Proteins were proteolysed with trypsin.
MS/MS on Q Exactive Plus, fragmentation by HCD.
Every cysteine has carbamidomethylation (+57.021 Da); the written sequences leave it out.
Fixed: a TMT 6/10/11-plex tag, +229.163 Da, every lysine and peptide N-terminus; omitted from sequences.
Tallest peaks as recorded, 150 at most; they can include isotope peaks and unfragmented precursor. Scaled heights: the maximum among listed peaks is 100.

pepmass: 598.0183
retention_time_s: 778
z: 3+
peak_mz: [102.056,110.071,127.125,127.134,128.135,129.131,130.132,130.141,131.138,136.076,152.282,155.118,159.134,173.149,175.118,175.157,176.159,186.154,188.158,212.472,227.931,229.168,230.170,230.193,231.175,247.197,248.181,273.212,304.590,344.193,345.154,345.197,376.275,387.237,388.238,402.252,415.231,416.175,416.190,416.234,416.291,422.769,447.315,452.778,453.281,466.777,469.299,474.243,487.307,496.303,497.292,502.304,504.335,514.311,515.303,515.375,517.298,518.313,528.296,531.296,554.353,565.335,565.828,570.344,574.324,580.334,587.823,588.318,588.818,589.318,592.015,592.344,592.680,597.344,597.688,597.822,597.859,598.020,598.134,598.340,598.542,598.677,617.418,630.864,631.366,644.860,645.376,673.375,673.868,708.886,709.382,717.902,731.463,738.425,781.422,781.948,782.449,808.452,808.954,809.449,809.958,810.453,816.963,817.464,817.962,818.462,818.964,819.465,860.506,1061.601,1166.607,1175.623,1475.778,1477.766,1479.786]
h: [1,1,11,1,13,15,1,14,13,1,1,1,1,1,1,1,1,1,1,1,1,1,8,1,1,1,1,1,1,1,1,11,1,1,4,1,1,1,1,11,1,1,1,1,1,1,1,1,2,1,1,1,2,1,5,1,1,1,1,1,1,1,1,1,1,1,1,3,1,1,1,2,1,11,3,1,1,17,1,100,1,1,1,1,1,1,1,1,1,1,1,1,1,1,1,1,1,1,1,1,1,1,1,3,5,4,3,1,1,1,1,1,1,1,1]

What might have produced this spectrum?
SKEEENLGAK (prob. 99%)

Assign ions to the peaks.
102.056  imm(E)
127.125  tag reporter
127.134  tag reporter
128.135  tag reporter
129.131  tag reporter
130.132  tag reporter
130.141  tag reporter
131.138  tag reporter
230.170  intact tag
231.175  intact tag+i
376.275  y1
402.252  b3^2
447.315  y2
466.777  b4^2
487.307  y3-17
504.335  y3
531.296  b5^2
588.318  b6^2
588.818  b6^2+i
589.318  b6^2+2i
592.015  prec-18^3
592.344  prec-17^3
592.680  prec-17^3+i
598.020  prec^3
617.418  y4
644.860  b7^2
673.375  b8^2
708.886  b9^2
709.382  b9^2+i
731.463  y5
738.425  y9^2
860.506  y6
1061.601  b5
1175.623  b6

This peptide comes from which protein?
Solute carrier family 38 member 10 (SLC38A10, A0A8V1AMI5), residues 756 to 765.